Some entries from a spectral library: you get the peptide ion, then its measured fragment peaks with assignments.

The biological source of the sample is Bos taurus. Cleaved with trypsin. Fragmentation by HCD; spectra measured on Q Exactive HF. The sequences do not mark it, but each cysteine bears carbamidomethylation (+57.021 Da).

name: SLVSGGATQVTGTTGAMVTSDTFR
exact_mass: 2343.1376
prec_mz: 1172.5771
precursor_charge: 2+
msms:
- [130.29, 26]
- [173.13, 9, "a2"]
- [175.12, 20, "y1"]
- [201.12, 19, "b2"]
- [227.49, 17]
- [261.15, 13]
- [282.14, 9]
- [300.19, 8, "b3"]
- [390.19, 12]
- [423.24, 15, "y3"]
- [503.28, 13]
- [574.32, 16]
- [583.28, 9]
- [625.29, 11, "y5"]
- [628.34, 21]
- [655.33, 8, "b8-H2O"]
- [656.26, 10]
- [665.27, 14]
- [673.36, 10, "b8"]
- [726.34, 23, "y6"]
- [783.39, 11, "b9-H2O"]
- [796.84, 8]
- [801.40, 9, "b9"]
- [814.84, 9]
- [825.41, 17, "y7"]
- [895.93, 8]
- [900.47, 10, "b10"]
- [905.45, 7]
- [916.47, 20]
- [956.45, 16, "y8"]
- [1027.48, 11, "y9"]
- [1045.51, 26]
- [1084.51, 27, "y10"]
- [1154.60, 18]
- [1155.61, 23]
- [1185.56, 23, "y11"]
- [1186.54, 8]
- [1192.59, 20]
- [1238.59, 19]
- [1258.50, 9]
- [1286.60, 15, "y12"]
- [1301.54, 10]
- [1321.63, 18]
- [1325.62, 30, "y13-H2O"]
- [1326.60, 17, "y13-NH3"]
- [1329.54, 27]
- [1343.62, 56, "y13"]
- [1344.60, 18]
- [1399.61, 12]
- [1427.54, 10]
- [1434.70, 11]
- [1438.70, 22]
- [1444.67, 100, "y14"]
- [1537.75, 11]
- [1543.75, 42, "y15"]
- [1592.74, 10]
- [1610.68, 8]
- [1671.80, 21, "y16"]
- [1753.84, 7]
- [1772.85, 31, "y17"]
- [1773.83, 19]
- [1790.89, 19]
- [1823.86, 9]
- [1897.91, 25]
Match probability: 0.99

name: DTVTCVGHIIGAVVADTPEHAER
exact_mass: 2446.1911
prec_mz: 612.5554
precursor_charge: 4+
msms:
- [110.07, 21, "immonium H"]
- [120.08, 20]
- [136.07, 7]
- [144.07, 29]
- [171.08, 8]
- [171.11, 12, "internal-IG"]
- [173.13, 23, "internal-TV-CO"]
- [175.12, 22, "y1"]
- [183.11, 7, "internal-TV-H2O"]
- [189.09, 61, "a2"]
- [195.09, 9, "internal-GH"]
- [199.07, 26, "b2-H2O"]
- [199.18, 10]
- [201.12, 18, "internal-TV"]
- [217.08, 49, "b2"]
- [221.08, 13]
- [223.09, 8]
- [227.11, 7]
- [228.13, 12, "internal-GAV"]
- [233.16, 13]
- [242.15, 8]
- [261.16, 13]
- [270.14, 12]
- [286.14, 9, "internal-VAD"]
- [298.14, 31, "b3-H2O"]
- [355.07, 39]
- [357.07, 71]
- [369.68, 35, "y6++"]
- [375.20, 10, "y3"]
- [417.03, 9]
- [420.20, 27, "y7++"]
- [455.24, 7]
- [490.77, 8]
- [504.77, 9]
- [512.26, 25, "y4"]
- [513.24, 19, "y9++"]
- [547.77, 9]
- [555.24, 9]
- [562.77, 17, "y10++"]
- [589.80, 9]
- [603.31, 9]
- [641.30, 12, "y5"]
- [668.31, 14]
- [738.35, 100, "y6"]
- [767.39, 10]
- [781.40, 10]
- [796.38, 11]
- [808.41, 12]
- [839.40, 33, "y7"]
- [862.45, 8]
- [863.47, 7]
- [907.49, 11]
- [909.45, 32]
- [936.43, 8]
- [954.43, 48, "y8"]
- [1007.47, 8]
- [1008.53, 44]
- [1025.46, 61, "y9"]
- [1027.48, 7]
- [1107.59, 20]
- [1108.61, 10]
- [1109.60, 8]
- [1124.53, 26, "y10"]
- [1351.67, 8]
Match probability: 0.99

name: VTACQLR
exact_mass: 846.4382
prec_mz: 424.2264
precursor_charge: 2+
msms:
- [110.07, 12]
- [112.11, 6]
- [120.08, 6]
- [128.11, 10]
- [129.10, 20]
- [130.09, 7]
- [136.08, 12]
- [143.12, 15]
- [145.10, 7, "internal-TA-CO"]
- [147.11, 15]
- [155.08, 5, "internal-TA-H2O"]
- [155.12, 5]
- [157.13, 6]
- [158.09, 6, "y1-NH3"]
- [167.08, 4]
- [169.13, 12]
- [171.11, 6]
- [173.06, 4]
- [173.09, 7, "internal-TA"]
- [173.13, 36, "a2"]
- [175.12, 30, "y1"]
- [183.11, 16, "b2-H2O"]
- [185.09, 5]
- [197.13, 12]
- [201.12, 18, "b2"]
- [215.63, 4]
- [226.12, 4]
- [233.10, 10]
- [261.09, 4]
- [276.17, 42]
- [288.20, 4, "y2"]
- [288.65, 4, "y4++"]
- [302.15, 5]
- [303.18, 5]
- [357.16, 8]
- [360.13, 4, "internal-ACQ"]
- [374.17, 8]
- [378.14, 4]
- [399.24, 6, "y3-NH3"]
- [410.27, 6]
- [416.26, 9, "y3"]
- [465.26, 5]
- [472.19, 8]
- [487.26, 16]
- [490.25, 4]
- [559.27, 5, "y4-NH3"]
- [571.25, 13]
- [576.29, 39, "y4"]
- [586.33, 9]
- [588.31, 8]
- [603.29, 6]
- [604.31, 4]
- [630.30, 4, "y5-NH3"]
- [647.33, 100, "y5"]
- [650.29, 6]
- [676.35, 5]
- [704.36, 4]
- [707.32, 4]
- [717.35, 6]
- [730.37, 4, "y6-H2O"]
- [733.40, 4]
- [748.37, 70, "y6"]
- [758.36, 6]
- [816.41, 6]
Match probability: 0.99

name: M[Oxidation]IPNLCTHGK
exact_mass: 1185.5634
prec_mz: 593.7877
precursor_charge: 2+
msms:
- [110.07, 23, "immonium H"]
- [120.08, 15]
- [129.10, 19, "y1-H2O"]
- [136.07, 11]
- [147.11, 16, "y1"]
- [168.06, 7]
- [169.13, 36]
- [175.12, 38]
- [185.09, 16]
- [200.10, 12]
- [203.10, 51]
- [212.10, 11]
- [213.09, 10]
- [221.09, 7]
- [223.16, 15]
- [227.49, 8]
- [231.10, 39]
- [233.13, 100, "a2"]
- [234.14, 11]
- [239.12, 16]
- [251.15, 13]
- [261.13, 7, "b2"]
- [284.12, 8]
- [285.01, 8]
- [294.18, 10, "b3-CH4SO"]
- [301.11, 10]
- [321.17, 12]
- [341.19, 7, "y3"]
- [355.07, 16]
- [359.20, 18]
- [393.22, 8]
- [430.19, 11]
- [463.73, 21, "y8++"]
- [478.28, 11]
- [479.27, 7]
- [495.22, 9]
- [549.24, 11]
- [576.26, 20]
- [602.28, 11, "y5"]
- [603.26, 9]
- [619.30, 11]
- [680.33, 6]
- [696.32, 9]
- [701.36, 18]
- [715.35, 9, "y6"]
- [716.34, 9]
- [717.32, 10]
- [723.33, 9, "internal-PNLCTH"]
- [748.33, 8]
- [754.38, 7]
- [761.37, 9]
- [780.35, 7]
- [809.36, 13]
- [815.38, 9]
- [825.37, 11]
- [829.40, 8, "y7"]
- [862.40, 8]
- [892.40, 28]
- [893.42, 8]
- [926.45, 72, "y8"]
- [933.43, 6]
- [938.44, 18]
- [956.40, 22]
- [989.52, 7]
Match probability: 0.99

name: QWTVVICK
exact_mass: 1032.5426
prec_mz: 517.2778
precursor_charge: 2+
msms:
- [120.08, 10]
- [129.10, 25, "y1-H2O"]
- [130.07, 30]
- [130.09, 17, "y1-NH3"]
- [133.04, 20, "immonium C(cam)"]
- [136.08, 9]
- [147.11, 39, "y1"]
- [155.08, 9]
- [159.09, 13, "immonium W"]
- [169.13, 63]
- [173.09, 34]
- [173.13, 23]
- [175.12, 19]
- [185.16, 32]
- [197.13, 25]
- [201.09, 14]
- [201.12, 20]
- [213.16, 11]
- [227.48, 8]
- [260.20, 17]
- [269.14, 19]
- [270.12, 40]
- [274.12, 14]
- [276.13, 15]
- [287.15, 27, "a2"]
- [288.20, 24]
- [289.13, 12, "y2-H2O"]
- [290.12, 10, "y2-NH3"]
- [297.13, 16, "b2-H2O"]
- [298.12, 10, "b2-NH3"]
- [300.19, 17, "internal-TVV"]
- [307.14, 100, "y2"]
- [359.26, 9]
- [377.15, 9]
- [381.16, 10]
- [398.18, 9, "b3-H2O"]
- [399.17, 17, "b3-NH3"]
- [420.23, 47, "y3"]
- [452.23, 8]
- [453.23, 8]
- [476.22, 9]
- [497.25, 14, "b4-H2O"]
- [507.79, 18]
- [508.28, 33, "precursor-H2O++"]
- [519.30, 60, "y4"]
- [554.28, 11]
- [575.30, 10]
- [596.32, 40, "b5-H2O"]
- [618.36, 23, "y5"]
- [661.40, 10]
- [675.40, 11]
- [676.36, 23]
- [709.40, 11, "b6-H2O"]
- [719.41, 44, "y6"]
- [746.45, 9]
- [748.35, 8]
- [791.43, 11]
- [817.47, 10]
- [819.45, 12]
- [820.45, 20]
- [834.47, 18]
- [836.39, 70]
- [933.54, 8]
- [935.46, 28]
Match probability: 0.99